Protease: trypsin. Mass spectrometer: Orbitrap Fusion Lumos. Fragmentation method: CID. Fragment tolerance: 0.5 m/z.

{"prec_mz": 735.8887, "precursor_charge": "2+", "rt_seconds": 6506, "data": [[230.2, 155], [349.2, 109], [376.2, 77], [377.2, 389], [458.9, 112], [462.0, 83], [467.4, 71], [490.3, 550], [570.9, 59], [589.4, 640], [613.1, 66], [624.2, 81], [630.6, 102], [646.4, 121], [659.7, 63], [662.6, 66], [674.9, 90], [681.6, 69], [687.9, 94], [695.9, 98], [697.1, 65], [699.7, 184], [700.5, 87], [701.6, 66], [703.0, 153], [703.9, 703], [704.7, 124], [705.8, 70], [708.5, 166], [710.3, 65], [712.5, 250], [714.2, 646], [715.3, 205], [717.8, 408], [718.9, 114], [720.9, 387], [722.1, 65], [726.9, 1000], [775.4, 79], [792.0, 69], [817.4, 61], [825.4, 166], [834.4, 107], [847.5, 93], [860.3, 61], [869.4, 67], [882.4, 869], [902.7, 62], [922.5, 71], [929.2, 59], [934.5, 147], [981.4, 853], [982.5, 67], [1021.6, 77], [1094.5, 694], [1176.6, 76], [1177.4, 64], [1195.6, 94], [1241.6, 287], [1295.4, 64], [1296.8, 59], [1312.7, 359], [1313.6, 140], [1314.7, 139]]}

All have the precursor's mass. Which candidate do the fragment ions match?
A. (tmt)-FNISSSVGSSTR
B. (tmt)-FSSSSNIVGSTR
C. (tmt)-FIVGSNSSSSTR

C, i.e. (tmt)-FIVGSNSSSSTR.

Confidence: very high, 99%
Peaks accounted for:
- 349.2: a1
- 377.2: b1
- 490.3: b2
- 589.4: b3
- 624.2: y6
- 646.4: b4
- 726.9: p-H2O++
- 825.4: y8
- 847.5: b6
- 882.4: y9
- 934.5: b7
- 981.4: y10
- 982.5: y10 iso1
- 1021.6: b8
- 1094.5: y11
- 1195.6: b10
- 1296.8: b11